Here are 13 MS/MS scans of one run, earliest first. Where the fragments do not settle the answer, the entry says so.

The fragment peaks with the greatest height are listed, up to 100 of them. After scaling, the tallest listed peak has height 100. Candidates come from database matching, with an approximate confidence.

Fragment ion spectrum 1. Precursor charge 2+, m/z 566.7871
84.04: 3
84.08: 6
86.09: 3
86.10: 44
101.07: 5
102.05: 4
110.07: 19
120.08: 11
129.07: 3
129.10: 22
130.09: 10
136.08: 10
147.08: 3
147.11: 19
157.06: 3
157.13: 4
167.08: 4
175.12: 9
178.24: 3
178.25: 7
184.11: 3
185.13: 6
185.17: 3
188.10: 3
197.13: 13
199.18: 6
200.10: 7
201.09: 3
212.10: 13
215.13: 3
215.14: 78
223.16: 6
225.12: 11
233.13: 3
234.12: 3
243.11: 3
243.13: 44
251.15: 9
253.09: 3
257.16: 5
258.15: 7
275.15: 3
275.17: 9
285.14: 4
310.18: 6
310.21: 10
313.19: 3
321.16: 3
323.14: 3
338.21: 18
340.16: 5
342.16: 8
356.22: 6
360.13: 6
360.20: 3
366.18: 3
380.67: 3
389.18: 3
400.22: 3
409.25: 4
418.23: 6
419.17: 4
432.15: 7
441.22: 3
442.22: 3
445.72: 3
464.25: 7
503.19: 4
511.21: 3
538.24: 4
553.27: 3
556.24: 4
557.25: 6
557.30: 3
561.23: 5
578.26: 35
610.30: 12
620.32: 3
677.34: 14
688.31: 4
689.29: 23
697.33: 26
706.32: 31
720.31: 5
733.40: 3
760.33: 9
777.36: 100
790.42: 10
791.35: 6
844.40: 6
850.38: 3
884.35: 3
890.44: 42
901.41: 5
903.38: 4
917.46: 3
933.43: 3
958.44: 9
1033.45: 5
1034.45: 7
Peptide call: ELIAQC(cam)E(me)QK
Chance of being right: 90%
Annotation: 84.04 E-H2O immonium | 84.08 K-NH3 immonium | 86.10 L/I immonium | 101.07 Q immonium | 102.05 a1 | 129.10 y1-H2O | 130.09 y1-NH3 | 147.11 y1 | 157.13 internal IA-CO | 185.13 internal IA | 200.10 internal AQ | 215.14 a2 | 225.12 b2-H2O | 243.13 b2 | 257.16 y2-H2O | 258.15 y2-NH3 | 275.17 y2 | 313.19 internal IAQ | 338.21 b3-H2O | 356.22 b3 | 360.13 internal AQC(cam) | 380.67 y6-NH3++ | 389.18 y6++ | 400.22 y3-H2O | 409.25 b4-H2O | 418.23 y3 | 432.15 internal QC(cam)E(me) | 445.72 y7++ | 503.19 internal AQC(cam)E(me) | 561.23 y4-NH3 | 578.26 y4 | 688.31 y5-H2O | 689.29 y5-NH3 | 697.33 b6-H2O | 706.32 y5 | 760.33 y6-NH3 | 777.36 y6 | 890.44 y7

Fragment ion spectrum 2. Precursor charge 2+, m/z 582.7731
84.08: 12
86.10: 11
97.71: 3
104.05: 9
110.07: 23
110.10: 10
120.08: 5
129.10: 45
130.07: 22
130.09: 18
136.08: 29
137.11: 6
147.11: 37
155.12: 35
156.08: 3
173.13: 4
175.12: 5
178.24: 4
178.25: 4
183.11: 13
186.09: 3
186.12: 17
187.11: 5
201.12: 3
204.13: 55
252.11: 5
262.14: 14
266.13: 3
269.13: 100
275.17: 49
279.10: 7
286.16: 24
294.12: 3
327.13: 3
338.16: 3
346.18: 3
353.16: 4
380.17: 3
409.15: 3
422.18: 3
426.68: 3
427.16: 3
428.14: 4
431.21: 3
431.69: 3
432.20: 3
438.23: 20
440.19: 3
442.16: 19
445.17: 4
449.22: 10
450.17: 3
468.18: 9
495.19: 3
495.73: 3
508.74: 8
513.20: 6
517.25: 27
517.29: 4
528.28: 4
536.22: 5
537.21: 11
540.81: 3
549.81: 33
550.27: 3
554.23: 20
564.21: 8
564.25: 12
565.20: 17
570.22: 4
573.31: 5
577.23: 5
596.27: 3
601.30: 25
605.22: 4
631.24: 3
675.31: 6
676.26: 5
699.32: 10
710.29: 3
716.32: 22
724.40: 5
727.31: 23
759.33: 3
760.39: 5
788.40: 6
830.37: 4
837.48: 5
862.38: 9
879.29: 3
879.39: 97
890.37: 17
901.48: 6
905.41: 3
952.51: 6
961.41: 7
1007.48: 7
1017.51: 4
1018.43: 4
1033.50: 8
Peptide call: (+26)-MKYDYYAGK
Chance of being right: 85%
Annotation: 84.08 K-NH3 immonium | 104.05 M immonium | 129.10 y1-H2O | 130.07 a1 | 130.09 y1-NH3 | 136.08 Y immonium | 147.11 y1 | 186.12 y2-H2O | 187.11 y2-NH3 | 204.13 y2 | 269.13 b2-NH3 | 275.17 y3 | 279.10 internal YD | 286.16 b2 | 327.13 internal YY | 431.21 b3-H2O | 432.20 b3-NH3 | 438.23 y4 | 442.16 internal YDY | 449.22 b3 | 495.73 y8-NH3++ | 513.20 internal DYYA | 564.25 b4 | 601.30 y5 | 605.22 internal YDYY | 699.32 a5 | 710.29 b5-NH3 | 716.32 y6 | 727.31 b5 | 862.38 a6 | 879.39 y7 | 890.37 b6 | 961.41 b7 | 1007.48 y8 | 1018.43 b8

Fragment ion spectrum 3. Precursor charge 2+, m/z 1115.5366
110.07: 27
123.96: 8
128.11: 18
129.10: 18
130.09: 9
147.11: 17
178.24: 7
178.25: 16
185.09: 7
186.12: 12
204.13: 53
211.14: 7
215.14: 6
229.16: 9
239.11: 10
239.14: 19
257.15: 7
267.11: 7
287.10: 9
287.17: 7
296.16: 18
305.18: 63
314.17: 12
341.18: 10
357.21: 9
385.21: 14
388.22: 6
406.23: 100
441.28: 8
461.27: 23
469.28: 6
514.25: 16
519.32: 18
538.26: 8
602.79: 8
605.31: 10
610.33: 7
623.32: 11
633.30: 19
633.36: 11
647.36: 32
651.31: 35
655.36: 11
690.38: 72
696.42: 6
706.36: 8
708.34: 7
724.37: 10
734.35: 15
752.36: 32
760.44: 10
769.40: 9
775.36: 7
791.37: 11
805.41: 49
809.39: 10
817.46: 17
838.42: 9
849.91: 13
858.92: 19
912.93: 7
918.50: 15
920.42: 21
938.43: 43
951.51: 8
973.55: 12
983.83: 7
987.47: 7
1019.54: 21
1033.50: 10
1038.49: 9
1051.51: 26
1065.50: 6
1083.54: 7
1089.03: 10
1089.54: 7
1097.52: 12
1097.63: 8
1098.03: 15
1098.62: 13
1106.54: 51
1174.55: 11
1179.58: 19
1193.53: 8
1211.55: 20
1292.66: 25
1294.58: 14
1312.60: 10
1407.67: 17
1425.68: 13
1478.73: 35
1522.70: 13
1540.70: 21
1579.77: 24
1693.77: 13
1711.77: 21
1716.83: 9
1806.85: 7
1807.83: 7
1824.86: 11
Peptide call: (ac)-LTGAEHTGELC(cam)TIDGNITTGK
Chance of being right: 55%
Annotation: 110.07 H immonium | 128.11 a1 | 129.10 y1-H2O | 130.09 y1-NH3 | 147.11 y1 | 186.12 y2-H2O | 204.13 y2 | 215.14 internal TI | 229.16 a2 | 239.11 internal HT | 239.14 b2-H2O | 257.15 b2 | 267.11 internal EH | 287.10 internal DGN | 287.17 y3-H2O | 296.16 b3-H2O | 305.18 y3 | 314.17 b3 | 357.21 a4 | 385.21 b4 | 388.22 y4-H2O | 406.23 y4 | 514.25 b5 | 519.32 y5 | 623.32 a6 | 633.30 b6-H2O | 633.36 y6 | 651.31 b6 | 690.38 y7 | 724.37 a7 | 734.35 b7-H2O | 752.36 b7 | 791.37 b8-H2O | 805.41 y8 | 809.39 b8 | 849.91 y16-H2O++ | 858.92 y16++ | 912.93 b17++ | 918.50 y9 | 920.42 b9-H2O | 938.43 b9 | 987.47 y19++ | 1019.54 y10 | 1033.50 b10-H2O | 1051.51 b10 | 1106.54 parent-H2O++ | 1179.58 y11 | 1193.53 b11-H2O | 1211.55 b11 | 1292.66 y12 | 1294.58 b12-H2O | 1312.60 b12 | 1407.67 b13-H2O | 1425.68 b13 | 1478.73 y14 | 1522.70 b14-H2O | 1540.70 b14 | 1579.77 y15 | 1693.77 b16-H2O | 1711.77 b16 | 1716.83 y16 | 1806.85 b17-H2O | 1807.83 b17-NH3 | 1824.86 b17

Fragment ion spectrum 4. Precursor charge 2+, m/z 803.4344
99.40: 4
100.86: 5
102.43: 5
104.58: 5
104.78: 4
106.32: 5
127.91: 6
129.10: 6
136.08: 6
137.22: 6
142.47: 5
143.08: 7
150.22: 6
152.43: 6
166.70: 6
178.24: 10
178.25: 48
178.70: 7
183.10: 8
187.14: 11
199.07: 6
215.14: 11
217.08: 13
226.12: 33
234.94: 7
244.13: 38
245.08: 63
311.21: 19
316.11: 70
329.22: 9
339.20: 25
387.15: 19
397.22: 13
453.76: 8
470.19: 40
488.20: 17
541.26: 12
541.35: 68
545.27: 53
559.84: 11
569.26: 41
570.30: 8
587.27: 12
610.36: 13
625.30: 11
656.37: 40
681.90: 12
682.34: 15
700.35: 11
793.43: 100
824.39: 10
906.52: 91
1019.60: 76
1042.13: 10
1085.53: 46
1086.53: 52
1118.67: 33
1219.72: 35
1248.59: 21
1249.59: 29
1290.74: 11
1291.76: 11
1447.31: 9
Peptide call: DEAATVLIHDGVRPL
Chance of being right: 99%
Annotation: 143.08 internal AA | 217.08 a2 | 226.12 internal AAT-H2O | 244.13 internal AAT | 245.08 b2 | 316.11 b3 | 387.15 b4 | 397.22 y7++ | 453.76 y8++ | 470.19 b5-H2O | 488.20 b5 | 541.35 y5 | 559.84 y10++ | 569.26 b6-H2O | 587.27 b6 | 610.36 y11++ | 656.37 y6 | 682.34 b7-H2O | 700.35 b7 | 793.43 y7 | 906.52 y8 | 1019.60 y9 | 1118.67 y10 | 1219.72 y11 | 1290.74 y12

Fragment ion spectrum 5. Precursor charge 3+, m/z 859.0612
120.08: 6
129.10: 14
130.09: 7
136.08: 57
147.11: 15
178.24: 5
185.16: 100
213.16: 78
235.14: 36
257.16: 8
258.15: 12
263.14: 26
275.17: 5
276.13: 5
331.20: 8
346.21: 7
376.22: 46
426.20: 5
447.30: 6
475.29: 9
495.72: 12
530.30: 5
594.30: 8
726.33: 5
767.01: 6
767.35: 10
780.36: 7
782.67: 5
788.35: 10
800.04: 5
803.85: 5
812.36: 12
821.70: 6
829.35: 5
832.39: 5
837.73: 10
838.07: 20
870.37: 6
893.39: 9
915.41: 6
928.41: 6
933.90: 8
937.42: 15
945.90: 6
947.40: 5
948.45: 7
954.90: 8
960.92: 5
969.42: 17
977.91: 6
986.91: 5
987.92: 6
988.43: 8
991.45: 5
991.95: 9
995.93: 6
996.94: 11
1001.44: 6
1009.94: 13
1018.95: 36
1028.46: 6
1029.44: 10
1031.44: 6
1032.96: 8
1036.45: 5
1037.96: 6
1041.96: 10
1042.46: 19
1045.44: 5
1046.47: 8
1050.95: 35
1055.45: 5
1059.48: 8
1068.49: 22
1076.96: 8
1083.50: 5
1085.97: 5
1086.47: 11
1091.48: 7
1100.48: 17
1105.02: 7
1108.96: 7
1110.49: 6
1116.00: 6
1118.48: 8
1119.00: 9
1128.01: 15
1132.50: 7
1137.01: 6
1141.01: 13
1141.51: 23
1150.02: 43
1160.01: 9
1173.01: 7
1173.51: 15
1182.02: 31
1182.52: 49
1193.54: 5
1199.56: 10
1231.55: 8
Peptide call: LVYVYAQDFTVNGGSLSETM(ox)AQK, carrying a calcium ion in place of two protons (+37.947 Da) at an undetermined site
Chance of being right: 40%
Annotation: 120.08 F immonium | 129.10 y1-H2O | 130.09 y1-NH3 | 136.08 Y immonium | 147.11 y1 | 185.16 a2 | 213.16 b2 | 257.16 y2-H2O | 258.15 y2-NH3 | 275.17 y2 | 346.21 y3 | 376.22 b3 | 426.20 internal YVY | 447.30 a4 | 475.29 b4 | 530.30 y5-CH4SO | 594.30 y5 | 788.35 y21+++ | 837.73 parent-CH4SO+++ | 838.07 parent-CH4SO+++ iso1 | 933.90 y17++ | 937.42 y18-CH4SO++ | 969.42 y18++ | 1018.95 y19-CH4SO++ | 1050.95 y19++ | 1068.49 y20-CH4SO++ | 1091.48 y20-H2O++ | 1100.48 y20++ | 1150.02 y21-CH4SO++ | 1173.01 y21-H2O++ | 1173.51 y21-NH3++ | 1182.02 y21++ | 1182.52 y21++ iso1 | 1199.56 y22-CH4SO++ | 1231.55 y22++

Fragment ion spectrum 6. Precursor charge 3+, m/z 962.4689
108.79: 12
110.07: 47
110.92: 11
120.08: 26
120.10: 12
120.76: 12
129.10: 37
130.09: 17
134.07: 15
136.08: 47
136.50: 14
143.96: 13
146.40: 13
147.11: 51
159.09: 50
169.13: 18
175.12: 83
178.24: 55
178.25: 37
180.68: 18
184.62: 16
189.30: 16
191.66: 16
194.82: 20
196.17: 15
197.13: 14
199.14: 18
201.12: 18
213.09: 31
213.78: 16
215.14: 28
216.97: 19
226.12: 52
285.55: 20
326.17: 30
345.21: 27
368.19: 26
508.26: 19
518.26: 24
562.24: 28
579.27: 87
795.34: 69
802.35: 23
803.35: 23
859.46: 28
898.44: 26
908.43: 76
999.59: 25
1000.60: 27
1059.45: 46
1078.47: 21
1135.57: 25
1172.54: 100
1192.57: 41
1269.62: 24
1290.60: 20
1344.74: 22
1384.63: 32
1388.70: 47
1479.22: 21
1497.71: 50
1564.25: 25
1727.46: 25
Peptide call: YC(cam)ELVHEQLPDIPVGNILSEPC(triox)RR
Chance of being right: 40%
Annotation: 110.07 H immonium | 136.08 Y immonium | 169.13 internal PV-CO | 175.12 y1 | 197.13 internal PV | 201.12 internal LS | 213.09 internal PD | 326.17 internal LPD | 368.19 internal PVGN | 562.24 y4-NH3 | 579.27 y4 | 795.34 y6 | 802.35 b6 | 803.35 b6 iso1 | 908.43 y7 | 1059.45 b8 | 1172.54 b9 | 1192.57 y10 | 1384.63 b11 | 1388.70 y12 | 1497.71 b12

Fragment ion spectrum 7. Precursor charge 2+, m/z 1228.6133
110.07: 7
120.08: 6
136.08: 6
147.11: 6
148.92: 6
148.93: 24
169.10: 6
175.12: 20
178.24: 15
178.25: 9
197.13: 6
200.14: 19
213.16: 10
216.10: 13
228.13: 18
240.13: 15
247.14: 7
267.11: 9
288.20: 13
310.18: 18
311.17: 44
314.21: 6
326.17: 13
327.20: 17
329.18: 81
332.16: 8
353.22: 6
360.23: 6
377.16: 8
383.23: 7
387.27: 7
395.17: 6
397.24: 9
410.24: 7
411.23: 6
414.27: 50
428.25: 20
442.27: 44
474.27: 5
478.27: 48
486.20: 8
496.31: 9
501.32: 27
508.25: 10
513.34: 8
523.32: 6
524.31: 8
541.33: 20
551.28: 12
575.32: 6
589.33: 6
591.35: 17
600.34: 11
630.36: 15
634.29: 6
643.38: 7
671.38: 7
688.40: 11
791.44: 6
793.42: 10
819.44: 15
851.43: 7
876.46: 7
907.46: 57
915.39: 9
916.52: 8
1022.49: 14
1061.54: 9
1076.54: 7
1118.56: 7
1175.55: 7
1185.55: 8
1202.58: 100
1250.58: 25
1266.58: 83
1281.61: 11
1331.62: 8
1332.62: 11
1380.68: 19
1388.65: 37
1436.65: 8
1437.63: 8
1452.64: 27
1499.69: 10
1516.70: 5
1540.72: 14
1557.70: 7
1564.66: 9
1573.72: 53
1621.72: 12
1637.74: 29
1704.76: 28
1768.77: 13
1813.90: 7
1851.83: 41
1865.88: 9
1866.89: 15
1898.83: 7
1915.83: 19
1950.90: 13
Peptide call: no confident match

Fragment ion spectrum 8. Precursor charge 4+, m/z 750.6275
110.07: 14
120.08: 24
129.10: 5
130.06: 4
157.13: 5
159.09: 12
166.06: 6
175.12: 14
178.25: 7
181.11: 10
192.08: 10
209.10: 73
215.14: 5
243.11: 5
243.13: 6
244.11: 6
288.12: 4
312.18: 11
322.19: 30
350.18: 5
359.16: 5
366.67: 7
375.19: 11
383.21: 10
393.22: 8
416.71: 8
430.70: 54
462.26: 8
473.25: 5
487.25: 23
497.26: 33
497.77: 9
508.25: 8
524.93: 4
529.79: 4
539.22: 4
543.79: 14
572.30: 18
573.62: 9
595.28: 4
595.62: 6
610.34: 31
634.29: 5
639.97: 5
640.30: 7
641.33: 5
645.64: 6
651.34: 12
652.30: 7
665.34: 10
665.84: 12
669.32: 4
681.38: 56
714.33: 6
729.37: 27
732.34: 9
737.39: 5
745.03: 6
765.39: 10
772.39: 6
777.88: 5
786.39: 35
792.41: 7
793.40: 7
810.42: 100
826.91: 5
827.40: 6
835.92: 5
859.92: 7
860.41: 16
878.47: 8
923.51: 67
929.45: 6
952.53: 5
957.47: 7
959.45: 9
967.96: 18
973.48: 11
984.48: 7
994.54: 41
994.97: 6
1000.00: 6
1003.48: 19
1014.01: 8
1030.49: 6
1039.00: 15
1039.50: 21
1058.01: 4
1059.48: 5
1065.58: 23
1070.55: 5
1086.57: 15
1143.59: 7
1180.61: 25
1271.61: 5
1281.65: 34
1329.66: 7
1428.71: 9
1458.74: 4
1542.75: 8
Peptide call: AHIAN(deam)SHQILGWQNFTDAAIEALNAHR
Chance of being right: 98%
Annotation: 110.07 H immonium | 120.08 F immonium | 159.09 W immonium | 175.12 y1 | 181.11 a2 | 209.10 b2 | 215.14 internal IE-CO | 243.11 internal QN | 243.13 internal IE | 244.11 internal GW | 288.12 internal TDA | 312.18 y2 | 322.19 b3 | 359.16 internal TDAA | 366.67 b7++ | 383.21 y3 | 393.22 b4 | 430.70 b8++ | 462.26 y8++ | 487.25 b9++ | 497.26 y4 | 497.77 y9++ | 508.25 b5 | 543.79 b10++ | 572.30 b11++ | 573.62 b15+++ | 595.28 b6 | 610.34 y5 | 641.33 y12++ | 645.64 b17+++ | 665.34 b12++ | 665.84 b12++ iso1 | 669.32 b18+++ | 681.38 y6 | 714.33 b7-H2O | 729.37 b13++ | 732.34 b7 | 777.88 b14-NH3++ | 786.39 b14++ | 792.41 y7-H2O | 810.42 y7 | 826.91 y15-H2O++ | 827.40 y15-NH3++ | 835.92 y15++ | 859.92 b15++ | 923.51 y8 | 957.47 y17++ | 959.45 b17-NH3++ | 967.96 b17++ | 973.48 b9 | 994.54 y9 | 994.97 b18-NH3++ | 1003.48 b18++ | 1014.01 y18++ | 1030.49 b19-NH3++ | 1039.00 b19++ | 1039.50 b19++ iso1 | 1065.58 y10 | 1070.55 y19++ | 1086.57 b10 | 1143.59 b11 | 1180.61 y11 | 1281.65 y12 | 1329.66 b12 | 1428.71 y13 | 1542.75 y14

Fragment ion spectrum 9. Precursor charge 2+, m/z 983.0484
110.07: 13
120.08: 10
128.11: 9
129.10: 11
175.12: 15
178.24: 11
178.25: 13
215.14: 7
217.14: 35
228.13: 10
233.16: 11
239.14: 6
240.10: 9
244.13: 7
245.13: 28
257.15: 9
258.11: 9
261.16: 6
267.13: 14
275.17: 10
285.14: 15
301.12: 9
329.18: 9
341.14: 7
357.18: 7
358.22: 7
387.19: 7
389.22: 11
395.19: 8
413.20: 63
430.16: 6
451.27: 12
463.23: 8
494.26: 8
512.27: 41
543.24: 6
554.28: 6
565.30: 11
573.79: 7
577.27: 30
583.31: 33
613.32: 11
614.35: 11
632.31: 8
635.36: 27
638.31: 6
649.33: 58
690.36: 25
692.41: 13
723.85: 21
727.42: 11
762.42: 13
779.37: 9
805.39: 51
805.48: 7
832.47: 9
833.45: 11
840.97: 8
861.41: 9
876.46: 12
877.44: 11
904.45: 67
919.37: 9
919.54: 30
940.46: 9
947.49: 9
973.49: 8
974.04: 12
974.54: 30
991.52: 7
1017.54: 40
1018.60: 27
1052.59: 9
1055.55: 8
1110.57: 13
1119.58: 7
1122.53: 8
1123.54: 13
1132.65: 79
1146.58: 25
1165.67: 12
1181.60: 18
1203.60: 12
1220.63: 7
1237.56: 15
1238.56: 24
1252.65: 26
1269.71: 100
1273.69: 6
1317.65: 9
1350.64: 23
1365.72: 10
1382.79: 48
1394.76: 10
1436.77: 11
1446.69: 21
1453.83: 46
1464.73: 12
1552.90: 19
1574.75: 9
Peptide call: (ac)-LEQVALHNVNIQILYR
Chance of being right: 70%
Annotation: 110.07 H immonium | 128.11 a1 | 175.12 y1 | 228.13 internal QV | 240.10 internal EQ-H2O | 257.15 a2 | 258.11 internal EQ | 267.13 b2-H2O | 285.14 b2 | 357.18 internal EQV | 395.19 b3-H2O | 413.20 b3 | 451.27 y3 | 494.26 b4-H2O | 512.27 b4 | 565.30 b5-H2O | 583.31 b5 | 635.36 y10++ | 692.41 y5 | 727.42 y12++ | 832.47 y14-NH3++ | 833.45 b7 | 840.97 y14++ | 919.54 y7 | 947.49 b8 | 974.04 parent-H2O++ | 974.54 parent-NH3++ | 1018.60 y8 | 1132.65 y9 | 1269.71 y10 | 1273.69 b11 | 1382.79 y11 | 1453.83 y12 | 1552.90 y13

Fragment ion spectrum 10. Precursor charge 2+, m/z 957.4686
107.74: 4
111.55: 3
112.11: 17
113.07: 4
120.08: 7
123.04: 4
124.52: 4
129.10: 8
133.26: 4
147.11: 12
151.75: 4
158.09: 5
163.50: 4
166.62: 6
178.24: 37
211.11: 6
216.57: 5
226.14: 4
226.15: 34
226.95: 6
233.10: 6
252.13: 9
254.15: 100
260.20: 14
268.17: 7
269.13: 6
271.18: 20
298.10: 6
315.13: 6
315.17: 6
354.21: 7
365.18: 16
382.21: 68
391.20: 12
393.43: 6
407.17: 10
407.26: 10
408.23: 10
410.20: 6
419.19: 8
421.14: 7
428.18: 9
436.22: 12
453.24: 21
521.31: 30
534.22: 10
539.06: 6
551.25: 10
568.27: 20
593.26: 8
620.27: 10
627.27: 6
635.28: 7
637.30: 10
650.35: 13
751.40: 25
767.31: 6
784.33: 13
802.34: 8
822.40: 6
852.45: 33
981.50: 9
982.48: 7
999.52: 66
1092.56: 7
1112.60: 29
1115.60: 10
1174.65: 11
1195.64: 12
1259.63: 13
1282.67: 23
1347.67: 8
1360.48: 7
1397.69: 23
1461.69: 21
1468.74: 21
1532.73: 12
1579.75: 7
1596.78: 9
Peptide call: (+26)-LNQADSM(ox)IFTTENFLK
Chance of being right: 85%
Annotation: 112.11 a1 | 120.08 F immonium | 129.10 y1-H2O | 147.11 y1 | 226.15 a2 | 254.15 b2 | 260.20 y2 | 315.13 internal QAD | 354.21 a3 | 365.18 b3-NH3 | 382.21 b3 | 407.26 y3 | 436.22 b4-NH3 | 453.24 b4 | 521.31 y4 | 551.25 b5-NH3 | 568.27 b5 | 637.30 b6-H2O | 650.35 y5 | 751.40 y6 | 784.33 b7-H2O | 802.34 b7 | 852.45 y7 | 981.50 y8-H2O | 982.48 y8-NH3 | 999.52 y8 | 1112.60 y9 | 1195.64 y10-CH4SO | 1259.63 y10 | 1282.67 y11-CH4SO | 1397.69 y12-CH4SO | 1461.69 y12 | 1468.74 y13-CH4SO | 1532.73 y13

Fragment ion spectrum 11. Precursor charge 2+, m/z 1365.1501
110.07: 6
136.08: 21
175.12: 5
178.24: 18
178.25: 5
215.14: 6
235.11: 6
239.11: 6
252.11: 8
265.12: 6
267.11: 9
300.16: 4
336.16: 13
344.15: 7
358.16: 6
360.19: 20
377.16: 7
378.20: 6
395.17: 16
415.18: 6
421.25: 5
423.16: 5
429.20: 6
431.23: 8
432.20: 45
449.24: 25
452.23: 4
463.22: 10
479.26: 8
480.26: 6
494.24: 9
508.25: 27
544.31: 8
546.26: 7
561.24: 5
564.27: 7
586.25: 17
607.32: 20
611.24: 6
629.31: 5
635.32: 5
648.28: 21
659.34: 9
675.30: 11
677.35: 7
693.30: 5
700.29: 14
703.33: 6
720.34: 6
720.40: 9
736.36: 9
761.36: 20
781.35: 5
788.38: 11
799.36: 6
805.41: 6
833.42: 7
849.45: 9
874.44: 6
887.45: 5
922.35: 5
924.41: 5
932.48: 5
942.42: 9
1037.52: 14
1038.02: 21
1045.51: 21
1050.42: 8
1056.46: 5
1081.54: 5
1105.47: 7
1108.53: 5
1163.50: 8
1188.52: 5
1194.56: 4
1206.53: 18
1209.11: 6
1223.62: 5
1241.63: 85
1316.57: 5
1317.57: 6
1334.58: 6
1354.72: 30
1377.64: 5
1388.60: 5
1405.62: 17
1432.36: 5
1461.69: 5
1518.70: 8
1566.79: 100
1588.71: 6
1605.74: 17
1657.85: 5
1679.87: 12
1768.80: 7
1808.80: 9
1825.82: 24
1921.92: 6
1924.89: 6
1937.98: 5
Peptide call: YC(triox)ELVHEQLPDIPVGNILSEPC(cam)R
Chance of being right: 85%
Annotation: 110.07 H immonium | 136.08 Y immonium | 175.12 y1 | 377.16 internal HEQ-H2O | 395.17 internal HEQ | 415.18 y3-NH3 | 432.20 y3 | 479.26 internal ELVH | 494.24 internal VHEQ | 508.25 internal HEQL | 561.24 y4 | 648.28 y5 | 761.36 y6 | 874.44 y7 | 922.35 b7 | 1037.52 y18++ | 1038.02 y18++ iso1 | 1045.51 y9 | 1050.42 b8 | 1163.50 b9 | 1223.62 y11-H2O | 1241.63 y11 | 1354.72 y12 | 1566.79 y14 | 1679.87 y15

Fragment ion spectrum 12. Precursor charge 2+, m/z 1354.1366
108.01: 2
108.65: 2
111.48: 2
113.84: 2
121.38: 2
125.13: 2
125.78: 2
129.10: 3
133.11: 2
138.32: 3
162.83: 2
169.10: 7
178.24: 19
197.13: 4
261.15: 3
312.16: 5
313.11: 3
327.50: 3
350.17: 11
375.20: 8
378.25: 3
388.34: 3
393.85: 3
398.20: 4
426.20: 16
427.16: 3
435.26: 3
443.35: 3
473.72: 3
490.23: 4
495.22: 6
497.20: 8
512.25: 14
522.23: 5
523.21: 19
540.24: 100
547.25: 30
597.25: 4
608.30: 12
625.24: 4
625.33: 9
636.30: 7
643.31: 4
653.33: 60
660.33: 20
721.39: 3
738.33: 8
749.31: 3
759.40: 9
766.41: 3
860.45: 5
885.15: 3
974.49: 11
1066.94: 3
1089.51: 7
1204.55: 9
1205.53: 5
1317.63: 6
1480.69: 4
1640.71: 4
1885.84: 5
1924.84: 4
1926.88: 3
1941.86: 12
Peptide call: (+26)-IGDNNIIGPFC(cam)YIDDNTVIGDNNK
Chance of being right: 90%
Annotation: 129.10 y1-H2O | 197.13 b2 | 261.15 y2 | 312.16 b3 | 375.20 y3 | 398.20 a4 | 426.20 b4 | 490.23 y4 | 512.25 a5 | 522.23 b5-H2O | 523.21 b5-NH3 | 540.24 b5 | 547.25 y5 | 625.33 a6 | 636.30 b6-NH3 | 643.31 y6-NH3 | 653.33 b6 | 660.33 y6 | 759.40 y7 | 766.41 b7 | 860.45 y8 | 974.49 y9 | 1089.51 y10 | 1204.55 y11 | 1317.63 y12 | 1480.69 y13 | 1640.71 y14 | 1924.84 y17-NH3 | 1941.86 y17

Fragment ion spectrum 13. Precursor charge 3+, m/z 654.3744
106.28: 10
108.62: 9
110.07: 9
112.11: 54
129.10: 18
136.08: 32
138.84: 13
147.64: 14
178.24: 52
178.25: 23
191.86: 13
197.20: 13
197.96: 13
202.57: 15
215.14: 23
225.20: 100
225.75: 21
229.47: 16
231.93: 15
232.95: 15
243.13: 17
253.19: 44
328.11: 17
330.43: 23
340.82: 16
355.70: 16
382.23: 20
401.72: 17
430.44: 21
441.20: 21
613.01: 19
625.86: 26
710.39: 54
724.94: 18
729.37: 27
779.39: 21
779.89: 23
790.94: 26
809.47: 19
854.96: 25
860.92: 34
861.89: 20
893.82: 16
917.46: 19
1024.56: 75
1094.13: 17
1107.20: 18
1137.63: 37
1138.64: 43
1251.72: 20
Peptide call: (+26)-ILEESLIISQVHADLVR
Chance of being right: 30%
Annotation: 110.07 H immonium | 112.11 a1 | 225.20 a2 | 253.19 b2 | 355.70 y6++ | 382.23 b3 | 625.86 y11++ | 710.39 y6 | 809.47 y7 | 854.96 y15++ | 1024.56 y9 | 1137.63 y10 | 1138.64 y10 iso1 | 1251.72 b11

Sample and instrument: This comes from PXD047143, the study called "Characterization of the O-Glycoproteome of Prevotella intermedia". The origin of the sample is Prevotella intermedia ATCC 25611 = DSM 20706. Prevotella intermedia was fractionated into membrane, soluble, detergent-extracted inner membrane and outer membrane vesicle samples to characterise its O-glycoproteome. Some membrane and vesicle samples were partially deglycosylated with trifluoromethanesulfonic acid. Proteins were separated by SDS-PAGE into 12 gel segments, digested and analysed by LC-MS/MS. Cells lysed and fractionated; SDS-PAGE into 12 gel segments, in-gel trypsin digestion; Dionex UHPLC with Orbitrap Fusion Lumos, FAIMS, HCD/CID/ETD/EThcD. Experimental condition: strain: ATCC 25611. Digest: trypsin. These are HCD spectra acquired on Orbitrap Fusion Lumos.